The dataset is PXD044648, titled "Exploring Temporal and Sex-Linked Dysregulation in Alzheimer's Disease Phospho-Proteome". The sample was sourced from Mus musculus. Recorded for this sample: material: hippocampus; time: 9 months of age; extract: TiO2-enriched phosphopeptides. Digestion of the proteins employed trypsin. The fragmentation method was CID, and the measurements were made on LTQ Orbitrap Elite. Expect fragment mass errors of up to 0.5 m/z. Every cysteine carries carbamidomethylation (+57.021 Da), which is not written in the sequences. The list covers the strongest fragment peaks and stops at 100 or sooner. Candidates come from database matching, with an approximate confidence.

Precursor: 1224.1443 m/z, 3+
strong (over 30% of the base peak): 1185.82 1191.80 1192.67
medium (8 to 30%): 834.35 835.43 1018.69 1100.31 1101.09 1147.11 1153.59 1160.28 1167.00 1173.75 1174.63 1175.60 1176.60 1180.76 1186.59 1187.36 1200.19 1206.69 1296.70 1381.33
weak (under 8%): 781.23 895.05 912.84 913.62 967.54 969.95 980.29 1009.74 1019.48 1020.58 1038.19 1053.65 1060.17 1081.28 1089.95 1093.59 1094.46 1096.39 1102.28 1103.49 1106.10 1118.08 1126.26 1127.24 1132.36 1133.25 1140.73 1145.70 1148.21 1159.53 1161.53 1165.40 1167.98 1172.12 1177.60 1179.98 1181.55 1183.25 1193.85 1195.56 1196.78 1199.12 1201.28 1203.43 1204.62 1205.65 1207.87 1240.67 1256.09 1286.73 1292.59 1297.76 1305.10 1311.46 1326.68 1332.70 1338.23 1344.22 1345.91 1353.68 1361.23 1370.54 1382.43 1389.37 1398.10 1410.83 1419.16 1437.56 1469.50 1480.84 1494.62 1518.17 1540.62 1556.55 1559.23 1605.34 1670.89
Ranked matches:
1. GPSS(ph)QEDESGGLEDS(ph)PDRGACSTPEMPQFESVK: toss-up
2. GPS(ph)SQEDESGGLEDS(ph)PDRGACSTPEMPQFESVK: toss-up
These differ only in where the modification sits.
Measured neutral mass: 3669.411 Da
Matched peaks, assuming the first: b7 = 781.23, y7 = 834.35, y7+i = 835.43, y18²⁺ = 1018.69, precursor-H3PO4³⁺ = 1191.80, y11 = 1292.59, y25²⁺ = 1381.33